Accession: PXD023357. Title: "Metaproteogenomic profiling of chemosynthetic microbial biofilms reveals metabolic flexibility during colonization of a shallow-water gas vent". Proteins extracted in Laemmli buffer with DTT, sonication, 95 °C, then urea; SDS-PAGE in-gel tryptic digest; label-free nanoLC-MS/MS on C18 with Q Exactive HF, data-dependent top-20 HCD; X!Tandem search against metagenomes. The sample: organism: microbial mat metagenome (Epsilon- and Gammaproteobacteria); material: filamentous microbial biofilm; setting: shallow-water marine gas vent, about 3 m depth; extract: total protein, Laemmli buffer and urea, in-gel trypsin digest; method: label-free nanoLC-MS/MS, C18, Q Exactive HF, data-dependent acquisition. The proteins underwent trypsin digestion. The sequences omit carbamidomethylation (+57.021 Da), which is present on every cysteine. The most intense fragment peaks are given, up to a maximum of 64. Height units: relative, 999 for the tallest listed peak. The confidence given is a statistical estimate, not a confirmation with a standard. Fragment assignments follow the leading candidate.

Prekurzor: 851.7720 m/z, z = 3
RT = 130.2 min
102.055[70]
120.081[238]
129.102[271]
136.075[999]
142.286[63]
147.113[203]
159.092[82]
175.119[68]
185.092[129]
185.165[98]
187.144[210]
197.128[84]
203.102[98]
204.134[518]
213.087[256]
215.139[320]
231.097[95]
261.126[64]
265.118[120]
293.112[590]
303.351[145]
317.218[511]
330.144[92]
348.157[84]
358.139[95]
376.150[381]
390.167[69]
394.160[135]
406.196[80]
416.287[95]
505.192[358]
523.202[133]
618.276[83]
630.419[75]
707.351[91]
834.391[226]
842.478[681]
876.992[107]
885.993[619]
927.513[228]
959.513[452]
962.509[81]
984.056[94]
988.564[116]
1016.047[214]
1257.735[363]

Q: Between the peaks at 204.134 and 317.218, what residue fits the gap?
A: Gap 113.084: leucine or isoleucine (L/I), residue mass 113.084.

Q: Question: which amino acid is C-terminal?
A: Lysine, K.

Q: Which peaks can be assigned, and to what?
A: imm Y (136.075), y_16(2+) (842.478), y_17(2+) (885.993), internal YE (293.112), y_2 (204.134), y_3 (317.218), y_18(2+) (959.513), b_3-H2O (376.150), y_12 (1257.735), b_4-H2O (505.192), internal TL (215.139), y_1-H2O (129.102), b_2-H2O (213.087), y_18-CH4SO(2+) (927.513), y_19(2+) (1016.047), internal TL-CO (187.144), y_1 (147.113), b_3 (394.160), b_4 (523.202), internal SP (185.092), internal TY (265.118), y_9 (988.564), y_17-H2O(2+) (876.992), a_2 (203.102), b_2 (231.097), y_4 (416.287), y_19-CH4SO(2+) (984.056), internal TL-H2O (197.128), internal IM[Oxidation]S (348.157), b_5-H2O (618.276), internal YEI (406.196), y_6 (630.419), a_1 (102.055), internal EIM[Oxidation] (390.167), internal IM[Oxidation] (261.126)

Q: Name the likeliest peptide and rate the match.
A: ETYEIM[Oxidation]SPESIGLVKDDTLVLGK (99%)